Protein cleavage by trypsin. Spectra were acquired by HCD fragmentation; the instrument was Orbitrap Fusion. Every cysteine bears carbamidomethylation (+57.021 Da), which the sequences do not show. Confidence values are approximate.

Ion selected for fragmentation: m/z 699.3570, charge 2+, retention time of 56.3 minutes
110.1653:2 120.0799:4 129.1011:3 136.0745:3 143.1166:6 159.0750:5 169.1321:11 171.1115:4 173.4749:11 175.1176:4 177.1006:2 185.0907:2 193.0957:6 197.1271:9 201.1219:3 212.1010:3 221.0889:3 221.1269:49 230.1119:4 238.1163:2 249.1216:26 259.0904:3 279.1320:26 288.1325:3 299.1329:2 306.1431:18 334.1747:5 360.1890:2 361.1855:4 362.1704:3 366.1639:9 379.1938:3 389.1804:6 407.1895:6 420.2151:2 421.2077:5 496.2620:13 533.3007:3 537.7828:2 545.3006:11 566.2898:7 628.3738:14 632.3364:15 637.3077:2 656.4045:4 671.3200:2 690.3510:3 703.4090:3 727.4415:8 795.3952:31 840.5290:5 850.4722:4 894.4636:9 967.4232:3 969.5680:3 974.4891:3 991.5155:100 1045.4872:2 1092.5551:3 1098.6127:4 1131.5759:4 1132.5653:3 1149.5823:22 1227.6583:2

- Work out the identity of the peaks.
  175.1176 y1, 545.3006 y5, 632.3364 y6, 795.3952 y7, 894.4636 y8, 991.5155 y9, 496.2620 y9^2+, 1092.5551 y10, 1149.5823 y11, 249.1216 b2, 306.1431 b3, 407.1895 b4, 974.4891 y9-NH3, 537.7828 y10-H2O^2+, 1131.5759 y11-H2O, 1132.5653 y11-NH3, 566.2898 y11-H2O^2+, 288.1325 b3-H2O, 389.1804 b4-H2O, 221.1269 a2, 379.1938 a4, 690.3510 prec-H2O^2+, 159.0750 internal GT, 169.1321 internal PV-CO, 185.0907 internal SP, 197.1271 internal PV, 360.1890 internal PVY, 120.0799 imm F, 136.0745 imm Y

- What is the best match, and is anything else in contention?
  TFGTPVYSPVSSR (99%)

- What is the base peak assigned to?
  m/z 991.5155 is labelled y9, which refers to the last 9 residues (PVYSPVSSR), charge 1+.

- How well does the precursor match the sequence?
  The expected m/z is 699.3566, making the error +0.5 ppm.

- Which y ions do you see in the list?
  y1, y5, y6, y7, y8, y9, y10 and y11.

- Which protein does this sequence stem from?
  Peripherin (ROHU_029982, A0A498M1K6), residues 13 to 25.